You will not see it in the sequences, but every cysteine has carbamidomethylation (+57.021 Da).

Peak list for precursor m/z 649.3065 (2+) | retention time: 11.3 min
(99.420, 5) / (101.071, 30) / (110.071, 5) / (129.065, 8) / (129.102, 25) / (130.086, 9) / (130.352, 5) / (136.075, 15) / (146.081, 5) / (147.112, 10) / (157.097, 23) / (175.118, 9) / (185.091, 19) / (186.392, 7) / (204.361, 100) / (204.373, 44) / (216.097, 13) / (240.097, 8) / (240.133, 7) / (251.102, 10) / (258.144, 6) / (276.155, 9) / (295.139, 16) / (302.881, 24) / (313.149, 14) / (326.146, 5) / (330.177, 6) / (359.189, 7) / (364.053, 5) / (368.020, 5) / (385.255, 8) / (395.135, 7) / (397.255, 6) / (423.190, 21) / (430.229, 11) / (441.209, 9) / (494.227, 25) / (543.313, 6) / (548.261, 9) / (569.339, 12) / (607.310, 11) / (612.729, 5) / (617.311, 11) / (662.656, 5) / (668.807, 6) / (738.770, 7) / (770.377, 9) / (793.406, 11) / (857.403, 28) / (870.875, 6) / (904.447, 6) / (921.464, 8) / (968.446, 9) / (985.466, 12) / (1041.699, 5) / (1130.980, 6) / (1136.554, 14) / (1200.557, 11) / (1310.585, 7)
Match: PSQQSYLAM(ox)EK
Est. probability: 99%
Alternative assignments: -
Modifications: oxidation on M9 | Formula: C55H88N14O20S | Calculated mass: 1296.6020 Da | Share of listed intensity explained: 52% | From protein: Methylcrotonoyl-CoA carboxylase subunit alpha, mitochondrial (Mccc1, Q99MR8) | Protein positions: 98-108 | Organism: Mus musculus | Termini: one end was not made by the enzyme
Labelled peaks: 101.071 is immonium Q; 129.102 is y1-H2O; 130.086 is y1-NH3; 136.075 is immonium Y; 147.112 is y1; 157.097 is a2; 185.091 is b2; 258.144 is y2-H2O; 276.155 is y2; 295.139 is b3-H2O; 313.149 is b3; 359.189 is y3-CH4SO; 423.190 is y3; 430.229 is y4-CH4SO; 441.209 is b4; 494.227 is y4; 543.313 is y5-CH4SO; 548.261 is y9-H2O(2+); 607.310 is y5; 617.311 is precursor-CH4SO(2+); 770.377 is y6; 793.406 is y7-CH4SO; 857.403 is y7; 921.464 is y8-CH4SO; 968.446 is y8-NH3; 985.466 is y8; 1136.554 is y10-CH4SO; 1200.557 is y10

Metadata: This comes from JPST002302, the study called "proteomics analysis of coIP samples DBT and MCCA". Sample organism: Mus musculus. Experimental condition: genotype: wild type; treatment: anti-MCCA antibody pull-down. Peptides were produced with trypsin as the protease. Fragmentation was carried out by HCD, with Q Exactive as the instrument.